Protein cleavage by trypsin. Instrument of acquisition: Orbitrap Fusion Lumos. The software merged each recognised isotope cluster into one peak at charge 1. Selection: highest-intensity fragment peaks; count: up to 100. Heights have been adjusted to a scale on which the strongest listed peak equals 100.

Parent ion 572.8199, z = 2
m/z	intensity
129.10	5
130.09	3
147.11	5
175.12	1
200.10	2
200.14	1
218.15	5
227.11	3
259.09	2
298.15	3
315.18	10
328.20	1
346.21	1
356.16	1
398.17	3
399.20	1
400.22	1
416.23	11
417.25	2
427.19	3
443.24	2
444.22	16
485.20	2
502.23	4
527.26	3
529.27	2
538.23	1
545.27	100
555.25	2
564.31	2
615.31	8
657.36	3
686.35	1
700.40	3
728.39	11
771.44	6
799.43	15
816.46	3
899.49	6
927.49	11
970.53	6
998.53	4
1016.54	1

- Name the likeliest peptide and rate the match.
  QATDLKAAQAK
ID confidence: confident

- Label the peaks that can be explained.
  147.11: y1, 218.15: y2, 346.21: y3, 417.25: y4, 200.10: b2, 657.36: b6, 728.39: b7, 799.43: b8, 400.22: b8(2+), 927.49: b9, 998.53: b10, 129.10: y1-H2O, 130.09: y1-NH3, 200.14: y2-H2O, 328.20: y3-H2O, 398.17: b4-H2O, 700.40: a7, 771.44: a8, 899.49: a9, 970.53: a10, 564.31: p-NH3(2+)

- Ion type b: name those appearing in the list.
  b2, b6, b7, b8, b9 and b10.